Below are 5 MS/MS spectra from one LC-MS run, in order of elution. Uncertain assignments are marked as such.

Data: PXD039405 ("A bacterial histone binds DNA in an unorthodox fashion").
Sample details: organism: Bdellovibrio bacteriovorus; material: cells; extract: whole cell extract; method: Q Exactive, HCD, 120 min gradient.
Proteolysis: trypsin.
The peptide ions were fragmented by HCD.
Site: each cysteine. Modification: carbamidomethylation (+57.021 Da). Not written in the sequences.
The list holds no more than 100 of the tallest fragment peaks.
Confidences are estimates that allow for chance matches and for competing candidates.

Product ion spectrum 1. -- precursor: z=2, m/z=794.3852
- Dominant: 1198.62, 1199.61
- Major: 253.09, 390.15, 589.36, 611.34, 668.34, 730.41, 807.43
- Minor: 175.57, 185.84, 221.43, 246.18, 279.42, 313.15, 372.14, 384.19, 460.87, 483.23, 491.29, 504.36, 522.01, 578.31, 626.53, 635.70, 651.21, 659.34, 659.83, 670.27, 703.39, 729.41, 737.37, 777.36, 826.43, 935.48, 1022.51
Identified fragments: 253.09 is b2+, 372.14 is b3-H2O+, 390.15 is b3+, 659.34 is y6+, 668.34 is y12++, 1198.62 is y11+
Plausible peptides:
* DHHPNQLSGGELQR, probability 60%

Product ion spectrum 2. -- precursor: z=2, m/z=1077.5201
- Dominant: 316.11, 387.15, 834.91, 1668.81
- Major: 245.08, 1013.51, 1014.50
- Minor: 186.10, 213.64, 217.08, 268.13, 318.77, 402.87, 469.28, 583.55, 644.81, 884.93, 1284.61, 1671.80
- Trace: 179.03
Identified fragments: 217.08 is a2+, 245.08 is b2+, 316.11 is b3+, 387.15 is b4+, 834.91 is y14++, 1284.61 is y10+, 1668.81 is y14+
Plausible peptides:
* DEAAVPSTVHCDHLIQAYK, probability 90%
Order taken from the database: D1-E2, P6-V9, H10-K19

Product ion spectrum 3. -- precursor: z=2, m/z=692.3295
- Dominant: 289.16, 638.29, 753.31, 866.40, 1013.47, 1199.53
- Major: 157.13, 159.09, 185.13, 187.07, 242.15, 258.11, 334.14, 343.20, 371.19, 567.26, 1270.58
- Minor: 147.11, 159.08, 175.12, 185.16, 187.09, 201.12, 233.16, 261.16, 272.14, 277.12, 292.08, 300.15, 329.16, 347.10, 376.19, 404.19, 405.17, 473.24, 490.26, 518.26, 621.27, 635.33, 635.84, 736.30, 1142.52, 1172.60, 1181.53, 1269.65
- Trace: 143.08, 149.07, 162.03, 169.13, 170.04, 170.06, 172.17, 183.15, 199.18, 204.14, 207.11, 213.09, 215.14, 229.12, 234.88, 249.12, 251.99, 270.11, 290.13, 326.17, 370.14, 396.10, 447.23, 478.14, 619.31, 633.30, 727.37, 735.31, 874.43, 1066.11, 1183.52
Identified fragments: nothing assigned
Plausible peptides: unknown

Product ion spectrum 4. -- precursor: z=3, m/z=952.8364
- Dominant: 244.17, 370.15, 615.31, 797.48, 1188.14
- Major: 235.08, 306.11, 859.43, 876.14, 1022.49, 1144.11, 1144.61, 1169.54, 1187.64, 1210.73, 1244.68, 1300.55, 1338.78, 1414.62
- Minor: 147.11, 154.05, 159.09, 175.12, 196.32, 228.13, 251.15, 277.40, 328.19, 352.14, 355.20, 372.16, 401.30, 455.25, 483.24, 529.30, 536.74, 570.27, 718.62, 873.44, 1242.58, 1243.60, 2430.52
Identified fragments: 175.12 is y1+, 352.14 is b3-H2O+, 370.15 is b3+, 483.24 is b4+, 570.27 is b5+, 797.48 is y7+, 1144.11 is y22++, 1144.61 is y22++ iso1, 1187.64 is y23++, 1188.14 is y23++ iso1, 1210.73 is y11+, 1242.58 is b13+, 1338.78 is y12+
Plausible peptides:
* MTHISTGGGASLEYLQGDKLPGLEILR, probability 90%
Organism: Bdellovibrio bacteriovorus | Order taken from the database: M1-H3, T6-E13, Y14-L15, G17-L20, P21-L26

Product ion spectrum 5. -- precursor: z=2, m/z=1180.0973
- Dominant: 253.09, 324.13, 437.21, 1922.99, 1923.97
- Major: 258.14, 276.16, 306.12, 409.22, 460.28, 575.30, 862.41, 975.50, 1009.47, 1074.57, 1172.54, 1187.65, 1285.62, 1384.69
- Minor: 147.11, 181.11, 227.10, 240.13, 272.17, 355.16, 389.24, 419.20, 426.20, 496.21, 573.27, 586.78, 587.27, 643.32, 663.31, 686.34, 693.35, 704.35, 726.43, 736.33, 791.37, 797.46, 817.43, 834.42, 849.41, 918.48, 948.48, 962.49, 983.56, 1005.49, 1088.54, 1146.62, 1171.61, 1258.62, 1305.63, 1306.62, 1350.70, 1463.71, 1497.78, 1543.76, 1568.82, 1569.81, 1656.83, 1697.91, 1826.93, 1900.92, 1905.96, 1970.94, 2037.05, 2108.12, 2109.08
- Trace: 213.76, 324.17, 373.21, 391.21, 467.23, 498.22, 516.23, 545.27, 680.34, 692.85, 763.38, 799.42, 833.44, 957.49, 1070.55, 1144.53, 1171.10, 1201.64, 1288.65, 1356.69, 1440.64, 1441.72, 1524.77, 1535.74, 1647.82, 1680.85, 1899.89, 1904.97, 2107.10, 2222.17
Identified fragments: 147.11 is y1+, 227.10 is int PE, 253.09 is b2+, 258.14 is y2-H2O+, 276.16 is y2+, 306.12 is b3-H2O+, 324.13 is b3+, 355.16 is int PEQ, 389.24 is y3+, 409.22 is a4+, 419.20 is b4-H2O+, 426.20 is int PEQA, 437.21 is b4+, 460.28 is y4+, 573.27 is int PEQAF, 575.30 is y5+, 586.78 is b10++, 643.32 is b11++, 663.31 is b6+, 686.34 is y6-H2O+, 692.85 is b12++, 704.35 is y6+, 736.33 is int PEQAFY, 791.37 is b7+, 799.42 is y7-H2O+, 817.43 is y7+, 862.41 is b8+, 918.48 is y8+, 957.49 is y9-H2O+, 975.50 is y9+, 1009.47 is b9+, 1074.57 is y10+, 1171.10 is p-H2O++, 1171.61 is p-H2O++ iso1, 1172.54 is b10+, 1187.65 is y11+, 1285.62 is b11+, 1350.70 is y12+, 1356.69 is a12+, 1384.69 is b12+, 1441.72 is b13+, 1497.78 is y13+, 1568.82 is y14+, 1904.97 is y17-H2O+, 1905.96 is y17-NH3+, 1922.99 is y17+, 1970.94 is b18+, 2107.10 is y19+
Plausible peptides:
* HDALPEQAFYLVGTIEDAIEK, probability 99%
Organism: Bdellovibrio bacteriovorus | Order taken from the database: H1-D2, P5-E6